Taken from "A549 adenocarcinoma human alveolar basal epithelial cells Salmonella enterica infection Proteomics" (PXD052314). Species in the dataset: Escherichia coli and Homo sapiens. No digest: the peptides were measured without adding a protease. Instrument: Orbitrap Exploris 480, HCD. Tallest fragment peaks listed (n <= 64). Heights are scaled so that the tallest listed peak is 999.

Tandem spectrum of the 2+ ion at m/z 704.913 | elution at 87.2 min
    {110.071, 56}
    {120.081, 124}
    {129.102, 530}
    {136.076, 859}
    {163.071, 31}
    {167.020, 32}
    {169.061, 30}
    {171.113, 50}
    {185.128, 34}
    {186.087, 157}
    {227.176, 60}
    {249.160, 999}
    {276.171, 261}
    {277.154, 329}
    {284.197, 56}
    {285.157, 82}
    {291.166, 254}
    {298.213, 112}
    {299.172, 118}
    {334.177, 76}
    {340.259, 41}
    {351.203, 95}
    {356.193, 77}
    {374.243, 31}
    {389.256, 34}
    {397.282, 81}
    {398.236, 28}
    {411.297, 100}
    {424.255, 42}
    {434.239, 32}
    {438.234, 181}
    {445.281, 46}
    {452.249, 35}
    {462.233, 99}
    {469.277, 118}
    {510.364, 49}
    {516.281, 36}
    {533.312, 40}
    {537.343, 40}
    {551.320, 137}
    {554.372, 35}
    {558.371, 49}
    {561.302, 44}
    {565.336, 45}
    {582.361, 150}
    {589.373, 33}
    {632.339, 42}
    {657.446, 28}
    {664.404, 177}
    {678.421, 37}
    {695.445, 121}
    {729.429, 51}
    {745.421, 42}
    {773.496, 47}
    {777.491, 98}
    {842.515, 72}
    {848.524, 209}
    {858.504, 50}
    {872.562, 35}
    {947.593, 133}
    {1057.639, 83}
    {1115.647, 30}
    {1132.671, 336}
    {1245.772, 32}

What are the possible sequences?
YLGQVAILLFKSG
Posterior probability: 0.99

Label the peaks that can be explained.
163.07 (y2+); 291.17 (y3+); 438.23 (y4+); 551.32 (y5+); 664.40 (y6+); 777.49 (y7+); 848.52 (y8+); 947.59 (y9+); 1132.67 (y11+); 1245.77 (y12+); 277.15 (b2+); 334.18 (b3+); 462.23 (b4+); 561.30 (b5+); 632.34 (b6+); 745.42 (b7+); 858.50 (b8+); 533.31 (y5-H2O+); 1057.64 (y10-H2O+); 1115.65 (y11-NH3+); 249.16 (a2+); 434.24 (a4+); 171.11 (internal-LG); 185.13 (internal-AI); 186.09 (internal-GQ); 227.18 (internal-IL); 276.17 (internal-FK); 284.20 (internal-VAI); 285.16 (internal-GQV); 298.21 (internal-AIL); 299.17 (internal-LGQ); 340.26 (internal-ILL); 356.19 (internal-GQVA); 374.24 (internal-LLF); 389.26 (internal-LFK); 397.28 (internal-VAIL); 411.30 (internal-AILL); 120.08 (Imm-F); 136.08 (Imm-Y)

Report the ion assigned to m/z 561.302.
The peak at m/z 561.302 belongs to b5+, i.e. the first 5 residues (YLGQV), charge 1+.

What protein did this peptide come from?
Dynein light chain 1, cytoplasmic (DYNLL1, P63167, Homo sapiens), residues 77 to 89; it is shared, with other genes numbering 1.

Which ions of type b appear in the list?
b2, b3, b4, b5, b6, b7 and b8.

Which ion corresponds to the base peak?
m/z 249.160 is due to a2+, that is, the first 2 residues (YL), charge 1+, minus CO.